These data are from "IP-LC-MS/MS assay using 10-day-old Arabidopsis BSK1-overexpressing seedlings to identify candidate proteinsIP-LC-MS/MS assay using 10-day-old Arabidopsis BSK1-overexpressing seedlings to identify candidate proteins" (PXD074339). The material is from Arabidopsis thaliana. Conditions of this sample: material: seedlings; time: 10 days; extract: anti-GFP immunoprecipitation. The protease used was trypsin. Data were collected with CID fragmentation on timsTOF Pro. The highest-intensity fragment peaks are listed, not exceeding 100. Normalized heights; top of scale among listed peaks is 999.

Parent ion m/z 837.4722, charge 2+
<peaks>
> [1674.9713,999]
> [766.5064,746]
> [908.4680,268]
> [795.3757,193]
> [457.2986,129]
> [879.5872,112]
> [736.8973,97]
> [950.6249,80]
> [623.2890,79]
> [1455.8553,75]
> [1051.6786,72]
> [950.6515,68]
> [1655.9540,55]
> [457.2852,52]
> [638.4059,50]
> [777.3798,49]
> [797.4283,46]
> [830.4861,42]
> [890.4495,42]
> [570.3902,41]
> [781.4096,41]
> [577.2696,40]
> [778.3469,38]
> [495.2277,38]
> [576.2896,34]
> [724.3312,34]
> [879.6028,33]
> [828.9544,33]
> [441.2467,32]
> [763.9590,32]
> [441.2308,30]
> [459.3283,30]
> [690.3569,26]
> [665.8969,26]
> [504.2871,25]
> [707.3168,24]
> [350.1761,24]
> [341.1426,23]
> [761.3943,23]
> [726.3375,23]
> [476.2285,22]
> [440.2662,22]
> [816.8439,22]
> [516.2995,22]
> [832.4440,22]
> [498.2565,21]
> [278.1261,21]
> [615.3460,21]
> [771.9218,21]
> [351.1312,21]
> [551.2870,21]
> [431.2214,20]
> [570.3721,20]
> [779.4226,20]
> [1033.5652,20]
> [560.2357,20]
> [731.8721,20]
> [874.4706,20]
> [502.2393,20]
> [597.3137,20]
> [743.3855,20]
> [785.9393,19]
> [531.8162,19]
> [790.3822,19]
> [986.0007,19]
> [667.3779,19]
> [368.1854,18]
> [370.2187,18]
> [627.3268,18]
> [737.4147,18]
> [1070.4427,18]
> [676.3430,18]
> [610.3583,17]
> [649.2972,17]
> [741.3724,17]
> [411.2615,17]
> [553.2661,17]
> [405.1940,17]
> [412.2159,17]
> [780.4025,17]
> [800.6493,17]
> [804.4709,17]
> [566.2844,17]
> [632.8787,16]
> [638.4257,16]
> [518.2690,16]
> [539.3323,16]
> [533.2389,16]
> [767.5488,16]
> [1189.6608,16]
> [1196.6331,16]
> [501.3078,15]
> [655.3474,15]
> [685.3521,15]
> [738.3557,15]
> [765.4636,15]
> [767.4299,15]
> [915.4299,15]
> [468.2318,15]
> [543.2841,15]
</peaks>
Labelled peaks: 440.27 -> y_4-17; 457.29 -> y_4; 495.23 -> b_4; 570.37 -> y_5; 623.29 -> b_5; 707.32 -> b_6-17; 724.33 -> b_6; 763.96 -> y_14^2; 766.51 -> y_7; 777.38 -> b_7-18; 778.35 -> b_7-17; 795.38 -> b_7; 828.95 -> precursor-17^2; 879.59 -> y_8; 890.45 -> b_8-18; 908.47 -> b_8; 950.62 -> y_9; 1051.68 -> y_10; 1455.86 -> y_13
Proposed sequence: FAFEQTAIPVIPGRK
Chance of being right: 99%
Lower-ranked matches: none
Formula: C79H124N20O20 | Mass error: -0.1 ppm | Matched intensity: 40% | Cleavages seen: 9 of 14 | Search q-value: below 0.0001 | Measured neutral mass: 1672.930 Da | Residues the ladder does not order: F3-E4, P9-V10, P12-K15